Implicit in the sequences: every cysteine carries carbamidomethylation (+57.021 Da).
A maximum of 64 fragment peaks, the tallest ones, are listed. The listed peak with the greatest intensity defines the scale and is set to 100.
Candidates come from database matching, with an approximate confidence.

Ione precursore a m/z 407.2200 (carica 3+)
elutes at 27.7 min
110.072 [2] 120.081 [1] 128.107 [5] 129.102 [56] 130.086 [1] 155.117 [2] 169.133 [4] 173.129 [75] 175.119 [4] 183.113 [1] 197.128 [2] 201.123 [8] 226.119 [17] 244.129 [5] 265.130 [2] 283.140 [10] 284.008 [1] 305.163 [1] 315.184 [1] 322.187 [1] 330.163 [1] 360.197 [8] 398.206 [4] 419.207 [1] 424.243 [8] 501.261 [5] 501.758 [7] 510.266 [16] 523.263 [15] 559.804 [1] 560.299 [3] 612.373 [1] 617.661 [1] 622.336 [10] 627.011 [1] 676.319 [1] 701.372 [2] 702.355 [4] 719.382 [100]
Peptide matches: {"TVGDKPVSNFR": "secure, 99%"}
Precursor mass error: +2.0 ppm
Intensity explained: 73%
Species: Homo sapiens
Measured neutral mass: 1218.638 Da
Matched peaks: imm. F at 120.081, internal PV-CO at 169.133, a2 at 173.129, y1 at 175.119, b2-H2O at 183.113, internal PV at 197.128, b2 at 201.123, internal DK at 244.129, y2-NH3 at 305.163, y2 at 322.187, y6++ at 360.197, internal GDKP at 398.206, y3-NH3 at 419.207, y7++ at 424.243, b5 at 501.261, y9-NH3++ at 501.758, y9++ at 510.266, y4 at 523.263, y10++ at 559.804, y5 at 622.336, y6-H2O at 701.372, y6-NH3 at 702.355, y6 at 719.382

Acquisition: Sample species: Homo sapiens. MS2 fragmentation method: HCD.